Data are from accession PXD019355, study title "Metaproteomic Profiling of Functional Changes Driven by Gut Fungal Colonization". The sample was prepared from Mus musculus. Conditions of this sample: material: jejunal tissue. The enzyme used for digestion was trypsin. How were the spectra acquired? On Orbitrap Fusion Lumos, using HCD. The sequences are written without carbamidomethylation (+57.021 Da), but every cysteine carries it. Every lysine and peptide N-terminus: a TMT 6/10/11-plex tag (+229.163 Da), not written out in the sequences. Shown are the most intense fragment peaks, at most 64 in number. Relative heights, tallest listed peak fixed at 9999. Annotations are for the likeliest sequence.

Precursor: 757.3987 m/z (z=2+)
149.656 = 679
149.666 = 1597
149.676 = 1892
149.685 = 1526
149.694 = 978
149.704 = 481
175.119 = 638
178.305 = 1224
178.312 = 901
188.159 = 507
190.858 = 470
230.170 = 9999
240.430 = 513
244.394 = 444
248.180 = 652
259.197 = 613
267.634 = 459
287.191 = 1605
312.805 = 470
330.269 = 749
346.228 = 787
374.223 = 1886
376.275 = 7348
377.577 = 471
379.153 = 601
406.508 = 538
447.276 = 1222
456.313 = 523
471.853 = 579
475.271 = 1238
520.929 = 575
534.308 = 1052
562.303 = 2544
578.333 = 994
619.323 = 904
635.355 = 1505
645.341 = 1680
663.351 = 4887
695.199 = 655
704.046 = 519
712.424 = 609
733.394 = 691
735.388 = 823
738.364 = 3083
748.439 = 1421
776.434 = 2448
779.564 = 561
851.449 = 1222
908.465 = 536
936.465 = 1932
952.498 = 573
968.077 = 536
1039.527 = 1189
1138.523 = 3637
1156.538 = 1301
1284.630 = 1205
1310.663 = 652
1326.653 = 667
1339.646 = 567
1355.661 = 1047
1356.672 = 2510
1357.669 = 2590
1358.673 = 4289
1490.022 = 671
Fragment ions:
m/z 230.170: intact tag
m/z 376.275: y1
m/z 663.351: b5
m/z 1138.523: b9
m/z 738.364: y4
m/z 562.303: b4
m/z 776.434: b6
m/z 936.465: b7
m/z 374.223: b2
m/z 645.341: b5-18
m/z 287.191: b1
m/z 635.355: a5
m/z 748.439: a6
m/z 475.271: b3
m/z 447.276: a3
m/z 851.449: y5
m/z 1039.527: y7
m/z 534.308: a4
m/z 578.333: y3
m/z 346.228: a2
m/z 259.197: a1
m/z 952.498: y6
m/z 908.465: a7
Top candidate: GSTSTICSDK (prob. 0.99)
Modified residues: only the fixed ones; Stretches of unproven order: S8-D9